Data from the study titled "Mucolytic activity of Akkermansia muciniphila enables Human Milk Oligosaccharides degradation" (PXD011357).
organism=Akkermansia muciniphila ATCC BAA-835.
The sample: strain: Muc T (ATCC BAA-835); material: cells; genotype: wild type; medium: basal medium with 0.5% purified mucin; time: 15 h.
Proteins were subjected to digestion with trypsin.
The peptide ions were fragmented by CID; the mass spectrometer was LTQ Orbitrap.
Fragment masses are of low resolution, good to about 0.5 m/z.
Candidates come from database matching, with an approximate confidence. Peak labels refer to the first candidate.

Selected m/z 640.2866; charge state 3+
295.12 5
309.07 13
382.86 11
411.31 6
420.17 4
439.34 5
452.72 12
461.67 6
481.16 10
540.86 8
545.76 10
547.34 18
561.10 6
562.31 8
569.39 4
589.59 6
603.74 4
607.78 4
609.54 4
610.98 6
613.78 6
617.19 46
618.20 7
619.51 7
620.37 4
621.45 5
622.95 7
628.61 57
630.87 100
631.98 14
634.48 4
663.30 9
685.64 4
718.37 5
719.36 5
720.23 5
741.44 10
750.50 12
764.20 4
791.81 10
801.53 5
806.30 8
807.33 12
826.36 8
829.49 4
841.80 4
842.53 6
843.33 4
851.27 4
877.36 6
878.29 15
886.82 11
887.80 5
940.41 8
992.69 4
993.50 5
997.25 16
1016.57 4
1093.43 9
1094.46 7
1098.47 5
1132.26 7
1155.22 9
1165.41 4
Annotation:
m/z 309.07: b4++
m/z 382.86: b5++
m/z 420.17: y4
m/z 547.34: b9++
m/z 617.19: b4
m/z 618.20: b4 iso1
m/z 628.61: b10++
m/z 663.30: y6
m/z 720.23: y13++
m/z 741.44: b12-H2O++
m/z 750.50: b12++
m/z 764.20: b5
m/z 826.36: y7
m/z 878.29: b15-NH3++ or b15-H2O++
m/z 886.82: b15++
m/z 940.41: y8
m/z 1093.43: b9
m/z 1094.46: b9 iso1
m/z 1098.47: y10
Peptide candidates:
- RYC[Carbamidomethyl]HFGTGNYNETTAK | 0.99
Modifications: carbamidomethylation on C3 | Molecular formula: C82H119N25O27S | Calculated monoisotopic mass: 1917.8428 Da | Explained intensity: 40% | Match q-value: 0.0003 | Protein match: Polyphosphate kinase (ppk, B2UQN5) | Residues: 443-458 | Residues the ladder does not order: R1-C3, T7-G8, N11-E12, T13-A15